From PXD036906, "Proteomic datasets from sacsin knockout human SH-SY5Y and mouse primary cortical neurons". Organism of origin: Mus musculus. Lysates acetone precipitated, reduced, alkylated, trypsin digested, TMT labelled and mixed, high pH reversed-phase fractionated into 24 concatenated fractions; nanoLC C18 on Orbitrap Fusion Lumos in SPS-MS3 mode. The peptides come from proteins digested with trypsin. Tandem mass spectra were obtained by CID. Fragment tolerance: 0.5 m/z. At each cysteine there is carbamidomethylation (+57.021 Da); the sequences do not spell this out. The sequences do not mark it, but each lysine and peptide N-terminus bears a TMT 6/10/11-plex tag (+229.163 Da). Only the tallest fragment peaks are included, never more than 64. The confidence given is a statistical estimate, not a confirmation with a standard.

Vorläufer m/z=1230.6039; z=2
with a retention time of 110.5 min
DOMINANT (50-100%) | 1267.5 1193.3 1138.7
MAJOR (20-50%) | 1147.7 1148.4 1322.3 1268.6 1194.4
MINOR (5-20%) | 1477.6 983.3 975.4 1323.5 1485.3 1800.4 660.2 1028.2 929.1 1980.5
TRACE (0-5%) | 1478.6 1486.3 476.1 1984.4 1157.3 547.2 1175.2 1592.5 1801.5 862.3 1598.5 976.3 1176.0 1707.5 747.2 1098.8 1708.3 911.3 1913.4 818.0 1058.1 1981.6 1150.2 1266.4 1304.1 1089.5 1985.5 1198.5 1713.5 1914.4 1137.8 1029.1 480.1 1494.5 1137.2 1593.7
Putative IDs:
#1 FVAISDLYEPIDDGSESQVF (confidence 99%)
Chemical formula: C109[13C]4H167N22[15N]O38
Calculated monoisotopic mass: 2459.1947 Da
Precursor error: -0.6 ppm
Share of listed intensity explained: 72%
Backbone bonds with an ion: 11 of 19
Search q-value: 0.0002
From protein: Rab GDP dissociation inhibitor alpha (Gdi1, P50396)
Residues: 380-399
Taxon: Mus musculus
Termini: one end was not made by the enzyme
Residues whose order the peaks leave open: F1-V2, P10-I11, D13-E16, S17-F20
Assignments: 476.1 b2; 480.1 y4; 547.2 b3; 660.2 b4; 747.2 b5; 862.3 b6; 975.4 b7; 976.3 b7 M+1; 983.3 y9; 1138.7 b8; 1193.3 y11; 1194.4 y11 M+1; 1267.5 b9; 1268.6 b9 M+1; 1322.3 y12; 1323.5 y12 M+1; 1477.6 b11; 1478.6 b11 M+1; 1485.3 y13; 1486.3 y13 M+1; 1592.5 b12; 1593.7 b12 M+1; 1598.5 y14